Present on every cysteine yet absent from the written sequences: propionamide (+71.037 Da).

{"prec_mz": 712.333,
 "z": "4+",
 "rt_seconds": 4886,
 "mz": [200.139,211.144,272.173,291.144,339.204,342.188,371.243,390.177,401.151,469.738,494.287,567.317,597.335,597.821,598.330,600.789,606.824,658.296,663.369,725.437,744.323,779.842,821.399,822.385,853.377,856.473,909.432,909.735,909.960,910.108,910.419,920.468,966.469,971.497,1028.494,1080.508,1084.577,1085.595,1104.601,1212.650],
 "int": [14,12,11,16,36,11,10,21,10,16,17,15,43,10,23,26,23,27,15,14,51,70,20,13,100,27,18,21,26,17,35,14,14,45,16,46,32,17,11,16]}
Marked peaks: 494.287 y3, 469.738 y7^2+, 600.789 y9^2+, 658.296 y10^2+, 744.323 y12^2+, 779.842 y13^2+, 853.377 y14^2+, 966.469 y16^2+, 1080.508 y18^2+, 401.151 b3, 1028.494 b9, 821.399 y6-18, 822.385 y6-17, 920.468 y7-18, 342.188 int(PML)
Suggested sequence: CPEGTKPMLIFAGDDFDVTEDYRR
Estimated confidence: 90%
Modifications: only the fixed ones | From protein: Ribosome production factor 2 homolog (RPF2, Q9H7B2) | Position in protein: 135-158 | Order not shown by the fragments: C1-E3, G4-K6, P7-M8, G13-D14, F16-D17, V18-D21, Y22-R24

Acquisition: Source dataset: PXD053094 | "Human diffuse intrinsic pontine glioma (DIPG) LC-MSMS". The sample under study is from Homo sapiens. The sample: material: anti-Flag immunoprecipitate from whole-cell lysate; extract: Flag affinity pull-down, SDS-PAGE gel bands. The protease here was trypsin. Spectra from Q Exactive HF, fragmentation method HCD.